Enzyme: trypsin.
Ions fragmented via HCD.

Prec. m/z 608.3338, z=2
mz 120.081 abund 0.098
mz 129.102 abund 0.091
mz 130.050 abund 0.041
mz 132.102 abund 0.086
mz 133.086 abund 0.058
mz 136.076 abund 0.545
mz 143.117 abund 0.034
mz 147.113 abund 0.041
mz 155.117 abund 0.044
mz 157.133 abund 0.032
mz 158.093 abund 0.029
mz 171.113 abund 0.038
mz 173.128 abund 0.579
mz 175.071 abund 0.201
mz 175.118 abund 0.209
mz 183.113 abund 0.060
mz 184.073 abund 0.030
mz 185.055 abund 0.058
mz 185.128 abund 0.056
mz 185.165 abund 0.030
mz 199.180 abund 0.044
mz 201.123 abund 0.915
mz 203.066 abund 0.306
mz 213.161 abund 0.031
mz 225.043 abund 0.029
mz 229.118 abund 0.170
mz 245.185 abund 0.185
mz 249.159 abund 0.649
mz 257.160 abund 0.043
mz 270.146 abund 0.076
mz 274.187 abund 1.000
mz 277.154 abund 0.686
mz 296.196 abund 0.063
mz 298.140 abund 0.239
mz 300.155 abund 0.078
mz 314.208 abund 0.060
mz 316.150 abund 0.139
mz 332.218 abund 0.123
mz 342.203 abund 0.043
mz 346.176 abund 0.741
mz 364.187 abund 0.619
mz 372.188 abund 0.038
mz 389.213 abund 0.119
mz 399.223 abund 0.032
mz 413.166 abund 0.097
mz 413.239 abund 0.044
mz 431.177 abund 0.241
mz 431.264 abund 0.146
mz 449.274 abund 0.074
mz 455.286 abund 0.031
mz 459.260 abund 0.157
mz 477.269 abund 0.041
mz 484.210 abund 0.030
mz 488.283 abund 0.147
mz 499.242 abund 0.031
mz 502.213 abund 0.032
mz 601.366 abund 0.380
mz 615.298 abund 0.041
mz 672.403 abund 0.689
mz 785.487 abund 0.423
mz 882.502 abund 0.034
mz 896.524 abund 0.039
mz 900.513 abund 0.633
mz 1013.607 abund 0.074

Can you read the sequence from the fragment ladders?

The 2+ precursor ion, m/z 608.3338, has neutral mass 1214.653 Da.

y series, read from the C-terminus, beginning at water plus a proton (19.018):
y1 175.118: +156.100 = R
y2 274.187: +99.069 = V
y3 389.213: +115.026 = D
y4 488.283: +99.070 = V
y5 601.366: +113.083 = L/I
y6 672.403: +71.037 = A
y7 785.487: +113.084 = L/I
y8 900.513: +115.026 = D
y9 1013.607: +113.094 = L/I
From the last y ion up to MH+: 202.05 = perhaps D + S (order unknown)

b series, reading in from the N-terminus, initial value a proton (1.007):
b2 203.066: +202.059 = perhaps A + M, or C + V, or D + S (order unknown)
b3 316.150: +113.084 = L/I
b4 431.177: +115.027 = D
b6 615.298: +184.121 = perhaps A + L/I (order unknown)

Sequence with mass gaps: {202.059}LDLALVDVR. L is written for L/I.

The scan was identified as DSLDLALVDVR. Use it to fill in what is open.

DS weighs 202.059, for the gap of 202.059.
The whole peptide comes to 1214.651 Da, against 1214.653 measured.

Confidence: near certain
Peak labels: 157.133 -> internal LA-28, 158.093 -> y1-17, 173.128 -> internal SL-28, 175.071 -> a2, 175.118 -> y1, 183.113 -> internal SL-18, 185.055 -> b2-18, 185.128 -> internal LA, 185.165 -> internal LV-28, 201.123 -> internal SL, 203.066 -> b2, 213.161 -> internal LV, 229.118 -> internal LD, 257.160 -> y2-17, 274.187 -> y2, 298.140 -> b3-18, 300.155 -> internal DLA, 316.150 -> b3, 342.203 -> internal LDL, 372.188 -> y3-17, 389.213 -> y3, 399.223 -> internal ALVD, 413.166 -> b4-18, 413.239 -> internal LDLA, 431.177 -> b4, 488.283 -> y4, 601.366 -> y5, 615.298 -> b6, 672.403 -> y6, 785.487 -> y7, 882.502 -> y8-18, 900.513 -> y8, 1013.607 -> y9